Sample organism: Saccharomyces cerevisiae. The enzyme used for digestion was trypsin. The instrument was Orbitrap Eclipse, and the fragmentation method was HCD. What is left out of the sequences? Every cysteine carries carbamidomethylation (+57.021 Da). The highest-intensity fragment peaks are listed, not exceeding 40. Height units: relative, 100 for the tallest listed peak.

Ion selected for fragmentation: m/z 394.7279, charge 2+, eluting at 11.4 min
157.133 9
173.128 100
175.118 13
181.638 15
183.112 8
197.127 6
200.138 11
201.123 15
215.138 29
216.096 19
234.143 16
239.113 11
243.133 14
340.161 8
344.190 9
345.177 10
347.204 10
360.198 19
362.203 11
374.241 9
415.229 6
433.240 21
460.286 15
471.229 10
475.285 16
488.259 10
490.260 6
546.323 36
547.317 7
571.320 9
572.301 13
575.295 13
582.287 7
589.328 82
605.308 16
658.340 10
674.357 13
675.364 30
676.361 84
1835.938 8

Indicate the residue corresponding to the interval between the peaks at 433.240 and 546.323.
Taking the difference yields 113.083, in agreement with leucine or isoleucine (L/I), residue mass 113.084.

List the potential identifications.
1. LELAQSK - very strong

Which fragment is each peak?
  215.138 a2
  234.143 y2
  243.133 b2
  344.190 y3-H2O
  345.177 y3-NH3
  362.203 y3
  415.229 y4-H2O
  433.240 y4
  546.323 y5
  658.340 y6-NH3
  675.364 y6